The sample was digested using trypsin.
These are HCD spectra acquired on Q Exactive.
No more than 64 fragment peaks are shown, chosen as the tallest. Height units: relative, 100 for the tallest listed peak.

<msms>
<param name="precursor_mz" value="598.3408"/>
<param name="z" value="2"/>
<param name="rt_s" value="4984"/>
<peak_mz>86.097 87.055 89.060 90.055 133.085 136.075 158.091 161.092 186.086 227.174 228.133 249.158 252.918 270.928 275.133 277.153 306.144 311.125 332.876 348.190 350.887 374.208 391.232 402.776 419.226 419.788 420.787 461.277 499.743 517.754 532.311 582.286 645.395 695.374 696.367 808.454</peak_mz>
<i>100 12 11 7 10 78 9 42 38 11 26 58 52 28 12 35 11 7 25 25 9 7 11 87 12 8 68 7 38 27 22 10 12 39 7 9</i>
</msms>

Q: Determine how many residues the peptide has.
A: It contains 11 residues.

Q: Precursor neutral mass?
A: 1194.667 Da, i.e. (m/z − 1.00728) × 2.

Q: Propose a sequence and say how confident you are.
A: YLAAYLLLNAA, probability 0.99

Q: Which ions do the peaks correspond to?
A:
immonium L/I 86.097
immonium Y 136.075
a2 249.158
y2 161.092
b6 695.374
int(NA) 186.086
b2 277.153
int(LN) 228.133
b3 348.190
immonium N 87.055
b4 419.226
y3 275.133
int(AAY) 306.144
int(LL) 227.174
a4 391.232
b5 582.286
int(NA-28) 158.091
b7 808.454
y1 90.055

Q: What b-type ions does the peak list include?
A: b2, b3, b4, b5, b6 and b7.

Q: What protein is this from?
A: Large ribosomal subunit protein P2A (RPP2A, P05319), residues 3 to 13.